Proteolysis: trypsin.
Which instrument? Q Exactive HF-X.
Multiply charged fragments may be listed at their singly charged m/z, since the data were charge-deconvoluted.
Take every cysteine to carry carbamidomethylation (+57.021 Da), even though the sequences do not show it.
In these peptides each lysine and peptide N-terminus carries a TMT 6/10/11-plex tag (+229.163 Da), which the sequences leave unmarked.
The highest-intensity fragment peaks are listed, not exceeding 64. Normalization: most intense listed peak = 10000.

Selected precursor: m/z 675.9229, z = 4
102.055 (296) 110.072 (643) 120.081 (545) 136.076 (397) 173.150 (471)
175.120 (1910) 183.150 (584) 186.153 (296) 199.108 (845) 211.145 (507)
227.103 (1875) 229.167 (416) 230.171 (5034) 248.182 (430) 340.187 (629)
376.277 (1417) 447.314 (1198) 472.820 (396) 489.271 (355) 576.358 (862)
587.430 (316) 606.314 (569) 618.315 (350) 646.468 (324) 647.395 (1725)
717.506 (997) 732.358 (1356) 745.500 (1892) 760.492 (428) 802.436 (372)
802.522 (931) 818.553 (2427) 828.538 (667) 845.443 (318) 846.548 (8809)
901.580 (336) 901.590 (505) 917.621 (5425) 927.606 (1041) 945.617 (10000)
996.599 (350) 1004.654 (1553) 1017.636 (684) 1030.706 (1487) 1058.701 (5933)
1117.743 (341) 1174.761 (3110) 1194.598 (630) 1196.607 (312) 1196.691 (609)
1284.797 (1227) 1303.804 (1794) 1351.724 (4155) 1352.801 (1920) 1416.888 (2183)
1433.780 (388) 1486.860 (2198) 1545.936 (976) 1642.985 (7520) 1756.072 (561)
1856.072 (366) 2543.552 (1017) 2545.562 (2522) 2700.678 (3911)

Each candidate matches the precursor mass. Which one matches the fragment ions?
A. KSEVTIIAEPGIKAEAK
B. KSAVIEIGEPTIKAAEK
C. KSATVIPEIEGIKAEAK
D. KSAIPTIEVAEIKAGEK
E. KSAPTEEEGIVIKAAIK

C, that is, KSATVIPEIEGIKAEAK. Matched b and y ions: 8 for A, 7 for B, 18 for C, 4 for D and 3 for E.

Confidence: 99%
Annotated peaks:
376.277,y1
447.314,y2
576.358,y3
647.395,y4
1004.654,y5
1117.743,y6
1174.761,y7
1303.804,y8
1416.888,y9
1545.936,y10
1642.985,y11
1756.072,y12
587.430,b1
745.500,b3
846.548,b4
945.617,b5
1058.701,b6
1284.797,b8
828.538,b4-H2O
927.606,b5-H2O
646.468,a2
717.506,a3
818.553,a4
917.621,a5
1030.706,a6
2700.678,precursor
183.150,int(IP-CO)
199.108,int(PE-CO)
211.145,int(IP)
227.103,int(PE)
340.187,int(IPE)
102.055,imm(E)
230.171,tag ion